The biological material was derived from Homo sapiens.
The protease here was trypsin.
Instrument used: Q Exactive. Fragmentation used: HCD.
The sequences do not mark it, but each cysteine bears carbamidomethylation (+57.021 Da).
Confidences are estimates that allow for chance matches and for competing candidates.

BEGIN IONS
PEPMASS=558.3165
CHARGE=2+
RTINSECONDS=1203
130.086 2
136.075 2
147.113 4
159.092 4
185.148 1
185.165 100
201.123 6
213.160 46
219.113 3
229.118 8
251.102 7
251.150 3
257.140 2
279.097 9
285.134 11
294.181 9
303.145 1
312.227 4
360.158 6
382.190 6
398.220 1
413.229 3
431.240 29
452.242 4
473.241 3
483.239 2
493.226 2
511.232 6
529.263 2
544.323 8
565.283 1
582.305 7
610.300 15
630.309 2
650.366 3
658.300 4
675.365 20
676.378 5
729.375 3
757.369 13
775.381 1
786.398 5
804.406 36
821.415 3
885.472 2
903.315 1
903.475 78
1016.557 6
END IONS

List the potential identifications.
VIVEMIHFK, probability 99%

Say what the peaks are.
147.113 → y1
294.181 → y2
431.240 → y3
544.323 → y4
675.365 → y5
804.406 → y6
903.475 → y7
452.242 → y7(2+)
1016.557 → y8
213.160 → b2
312.227 → b3
130.086 → y1-17
413.229 → y3-18
786.398 → y6-18
885.472 → y7-18
185.165 → a2
201.123 → int VE-28
229.118 → int VE
251.150 → int IH
257.140 → int HF-28
285.134 → int HF
360.158 → int VEM
382.190 → int MIH
398.220 → int IHF
473.241 → int IVEM
511.232 → int EMIH
529.263 → int MIHF